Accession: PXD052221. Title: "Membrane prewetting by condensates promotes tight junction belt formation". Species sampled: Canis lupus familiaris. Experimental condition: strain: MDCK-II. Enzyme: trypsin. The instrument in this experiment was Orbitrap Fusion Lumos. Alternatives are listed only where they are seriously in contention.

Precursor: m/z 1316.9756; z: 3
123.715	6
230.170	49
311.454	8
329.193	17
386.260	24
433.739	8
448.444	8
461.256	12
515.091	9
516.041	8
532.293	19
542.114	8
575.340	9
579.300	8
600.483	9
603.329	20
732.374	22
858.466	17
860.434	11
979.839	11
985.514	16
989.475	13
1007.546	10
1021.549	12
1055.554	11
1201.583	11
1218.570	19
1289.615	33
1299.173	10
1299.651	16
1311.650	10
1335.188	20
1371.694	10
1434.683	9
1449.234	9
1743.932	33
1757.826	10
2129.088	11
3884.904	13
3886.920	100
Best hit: [+229.1629]-SGSAAEQETQAPK[+229.1629]PEASPSVSVAASTEQQEDM[+15.9949]AR
Est. probability: 0.90
Mods: a TMT 6/10/11-plex tag on the N-terminus, a TMT 6/10/11-plex tag on K13 and oxidation on M32
Molecular formula: C156[13C]8H268N44[15N]2O64S
Monoisotopic mass: 3947.9060 Da
Precursor mass error: -0.3 ppm
Backbone bonds with an ion: 11 of 33
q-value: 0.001
Species: Canis lupus
Residues whose order the peaks leave open: S1-S3, T9-Q10, P12-K13, P14-E15, A16-V22, A23-R34
Identified fragments: cleaved tag (230.170) | b11 (1289.615) | b13 (1743.932) | b6 (732.374) | b5 (603.329) | b4 (532.293) | b10 (1218.570) | y3-CH4SO (329.193) | b15^2 (985.514) | b8 (989.475) | b3 (461.256) | b7 (860.434) | b17-H2O^2 (1055.554) | y17-CH4SO (1757.826) | b22^2 (1299.173)